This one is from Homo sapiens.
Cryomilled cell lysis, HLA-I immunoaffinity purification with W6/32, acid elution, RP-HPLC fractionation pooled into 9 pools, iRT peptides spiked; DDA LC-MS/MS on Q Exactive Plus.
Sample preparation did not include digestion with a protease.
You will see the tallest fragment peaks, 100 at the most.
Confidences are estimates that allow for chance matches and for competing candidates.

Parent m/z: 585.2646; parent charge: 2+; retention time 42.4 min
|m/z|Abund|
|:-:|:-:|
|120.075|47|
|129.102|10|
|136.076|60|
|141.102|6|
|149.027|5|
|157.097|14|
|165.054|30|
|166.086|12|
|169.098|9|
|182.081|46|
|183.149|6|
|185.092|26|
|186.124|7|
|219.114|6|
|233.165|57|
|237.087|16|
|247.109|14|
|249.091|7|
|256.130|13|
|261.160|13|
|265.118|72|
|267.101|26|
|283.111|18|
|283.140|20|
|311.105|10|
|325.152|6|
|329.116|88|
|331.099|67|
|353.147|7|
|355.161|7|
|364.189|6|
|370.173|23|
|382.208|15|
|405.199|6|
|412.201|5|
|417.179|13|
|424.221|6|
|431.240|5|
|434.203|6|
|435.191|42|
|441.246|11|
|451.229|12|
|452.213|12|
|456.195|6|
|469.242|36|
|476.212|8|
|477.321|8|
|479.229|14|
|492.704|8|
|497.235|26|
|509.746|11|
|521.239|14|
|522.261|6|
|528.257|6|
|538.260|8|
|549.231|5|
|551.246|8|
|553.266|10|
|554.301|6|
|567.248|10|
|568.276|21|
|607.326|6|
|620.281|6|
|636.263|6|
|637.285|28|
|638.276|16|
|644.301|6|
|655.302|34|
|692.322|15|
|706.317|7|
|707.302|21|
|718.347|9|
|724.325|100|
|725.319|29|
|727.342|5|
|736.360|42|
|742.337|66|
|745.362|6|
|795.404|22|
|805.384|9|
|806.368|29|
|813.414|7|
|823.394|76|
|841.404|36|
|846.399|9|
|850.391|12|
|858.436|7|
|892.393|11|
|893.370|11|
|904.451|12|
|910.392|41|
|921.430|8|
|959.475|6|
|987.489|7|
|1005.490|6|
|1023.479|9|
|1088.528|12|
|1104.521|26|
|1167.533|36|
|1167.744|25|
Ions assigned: y(1) at 182.081, y(2) at 329.116, b(2) at 185.092, b(3) at 256.130, b(4) at 370.173, b(5) at 469.242, b(7) at 655.302, b(8) at 742.337, b(9) at 841.404, y(2)-CH4SO at 265.118, y(2)-H2O at 311.105, y(3)-CH4SO at 364.189, y(6)-CH4SO at 637.285, y(8)-CH4SO at 850.391, y(9)-CH4SO at 921.430, b(4)-NH3 at 353.147, b(5)-H2O at 451.229, b(5)-NH3 at 452.213, b(7)-NH3 at 638.276, b(8)-H2O at 724.325, b(9)-H2O at 823.394, a(2) at 157.097, a(5) at 441.246, a(9) at 813.414, p-CH4SO(2+) at 553.266, int(PAN) at 283.140, int(PANV) at 382.208, int(PANVD) at 497.235, int(PANVDA) at 568.276, imm. Y at 136.076
Best candidate: SPANVDASVM(ox)Y
Chance of being right: 99%
Modifications: oxidation on M10 | Elemental formula: C49H76N12O19S | Monoisotopic mass: 1168.5070 Da | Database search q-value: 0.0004 | From protein: Ubiquitin-conjugating enzyme E2 R1 (CDC34, P49427) | Residues: 138-148 | Order taken from the database: S1-P2, D6-A7